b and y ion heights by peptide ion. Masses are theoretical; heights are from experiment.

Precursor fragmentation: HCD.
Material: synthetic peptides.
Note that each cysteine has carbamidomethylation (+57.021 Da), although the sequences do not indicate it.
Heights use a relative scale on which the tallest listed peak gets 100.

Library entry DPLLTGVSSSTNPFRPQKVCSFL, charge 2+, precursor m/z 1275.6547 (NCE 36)
213.087 | 30 b2
326.171 | 100 b3
439.255 | 31 b4
540.303 | 17 b5
597.324 | 19 b6
696.393 | 16 b7
753.396 | 7 y6
840.930 | 4 y14^2
927.962 | 7 y16^2
978.508 | 17 y8
1056.531 | 6 y19^2
1113.073 | 10 y20^2
1134.609 | 8 y9
1218.141 | 16 y22^2
1378.730 | 19 y11

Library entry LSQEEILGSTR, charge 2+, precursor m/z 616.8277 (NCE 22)
175.119 | 3 y1
201.123 | 13 b2
276.167 | 9 y2
329.182 | 8 b3
363.199 | 16 y3
420.220 | 100 y4
458.225 | 18 b4
516.770 | 77 y9^2
533.304 | 72 y5
560.286 | 28 y10^2
587.267 | 25 b5
646.388 | 40 y6
700.351 | 31 b6
775.431 | 38 y7
813.435 | 26 b7
870.457 | 6 b8
904.473 | 50 y8
957.489 | 2 b9
1032.532 | 15 y9
1119.564 | 11 y10

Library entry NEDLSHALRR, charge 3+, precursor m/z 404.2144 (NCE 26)
175.119 | 6 y1
244.093 | 8 b2
258.174 | 3 y4^2
326.704 | 10 y5^2
359.120 | 2 b3
370.220 | 35 y6^2
426.762 | 69 y7^2
484.275 | 100 y8^2
515.341 | 2 y4
548.797 | 37 y9^2

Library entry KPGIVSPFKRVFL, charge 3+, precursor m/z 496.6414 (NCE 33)
132.102 | 31 y1
226.155 | 9 b2
279.170 | 9 y2
283.176 | 2 b3
291.684 | 2 b6^2
331.721 | 2 y5^2
396.261 | 9 b4
453.782 | 32 y7^2
495.329 | 9 b5
497.298 | 30 y8^2
534.340 | 11 y4
546.832 | 11 y9^2
555.843 | 3 b10^2
582.361 | 14 b6
603.374 | 6 y10^2
605.377 | 2 b11^2
631.885 | 33 y11^2
662.435 | 19 y5
678.911 | 4 b12^2
679.414 | 4 b7
680.411 | 100 y12^2
809.503 | 12 y6
826.482 | 1 b8
906.556 | 33 y7
993.588 | 27 y8
1092.656 | 11 y9

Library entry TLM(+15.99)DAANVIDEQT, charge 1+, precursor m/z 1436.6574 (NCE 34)
215.139 | 22 b2
248.124 | 10 y2
362.174 | 28 b3
477.201 | 59 b4
548.238 | 62 b5
605.278 | 7 y5
619.276 | 59 b6
733.319 | 56 b7
832.387 | 100 b8
945.471 | 4 b9
1189.541 | 4 b11

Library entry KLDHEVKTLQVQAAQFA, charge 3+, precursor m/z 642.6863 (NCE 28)
237.123 | 61 y2
357.213 | 5 b3
365.182 | 3 y3
494.272 | 2 b4
532.809 | 2 b9^2
596.838 | 5 b10^2
623.315 | 4 b5
646.372 | 9 b11^2
710.401 | 18 b12^2
722.383 | 8 b6
745.920 | 38 b13^2
781.438 | 59 b14^2
845.468 | 100 b15^2
850.478 | 1 b7
919.002 | 4 b16^2
1192.668 | 1 b10
1291.737 | 2 b11

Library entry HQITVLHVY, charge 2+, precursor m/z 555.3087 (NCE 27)
182.081 | 24 y1
266.125 | 19 b2
281.150 | 8 y2
379.209 | 4 b3
415.238 | 100 b7^2
418.208 | 9 y3
464.772 | 40 b8^2
480.257 | 1 b4
531.293 | 3 y4
579.325 | 6 b5
630.361 | 2 y5
692.409 | 35 b6
731.409 | 6 y6
829.468 | 8 b7
844.493 | 14 y7
972.551 | 9 y8

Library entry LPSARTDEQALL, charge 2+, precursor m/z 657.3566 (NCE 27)
132.102 | 5 y1
211.144 | 5 b2
245.186 | 28 y2
316.223 | 2 y3
499.749 | 39 b9^2
525.314 | 2 b5
535.267 | 100 b10^2
591.809 | 16 b11^2
600.815 | 8 y11^2
741.389 | 3 b7
870.432 | 4 b8
998.490 | 11 b9
1069.527 | 52 b10
1103.569 | 6 y10
1182.611 | 5 b11
1200.622 | 3 y11

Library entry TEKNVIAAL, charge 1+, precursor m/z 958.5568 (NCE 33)
203.139 | 3 y2
231.098 | 11 b2
359.193 | 24 b3
473.235 | 100 b4
572.304 | 92 b5
685.388 | 46 b6
728.466 | 13 y7
756.425 | 22 b7
827.462 | 20 b8

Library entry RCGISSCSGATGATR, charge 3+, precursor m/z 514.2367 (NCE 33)
175.119 | 11 y1
244.126 | 4 b4^2
253.140 | 12 y5^2
276.167 | 7 y2
287.642 | 16 b5^2
317.139 | 4 b2
331.158 | 5 b6^2
347.204 | 14 y3
374.160 | 8 b3
404.225 | 80 y4
440.701 | 3 y9^2
483.200 | 2 b9^2
487.245 | 54 b4
505.273 | 100 y5
569.242 | 4 b11^2
574.277 | 41 b5
576.310 | 39 y6
633.331 | 98 y7
661.309 | 48 b6
720.363 | 85 y8
821.339 | 19 b7
880.394 | 14 y9
908.371 | 7 b8
965.393 | 20 b9
967.426 | 4 y10
1036.430 | 9 b10

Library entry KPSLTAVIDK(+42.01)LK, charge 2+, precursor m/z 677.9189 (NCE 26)
147.113 | 19 y1
226.155 | 47 b2
260.197 | 11 y2
313.187 | 4 b3
426.271 | 19 b4
430.302 | 37 y3
527.319 | 15 b5
545.329 | 15 y4
548.324 | 10 b10^2
598.356 | 14 b6
604.866 | 10 b11^2
613.871 | 100 y11^2
658.413 | 27 y5
697.424 | 17 b7
757.482 | 21 y6
810.508 | 11 b8
828.519 | 38 y7
925.535 | 31 b9
929.567 | 60 y8
1042.651 | 21 y9
1095.641 | 24 b10
1129.683 | 67 y10
1208.725 | 32 b11
1226.735 | 90 y11

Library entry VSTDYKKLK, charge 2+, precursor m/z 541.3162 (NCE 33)
147.113 | 41 y1
187.108 | 38 b2
260.197 | 14 y2
340.229 | 7 y5^2
388.292 | 22 y3
397.742 | 10 y6^2
403.182 | 6 b4
448.266 | 47 y7^2
491.782 | 100 y8^2
516.387 | 11 y4
679.450 | 32 y5
794.477 | 30 y6
822.436 | 6 b7
895.525 | 45 y7
935.520 | 11 b8
982.557 | 59 y8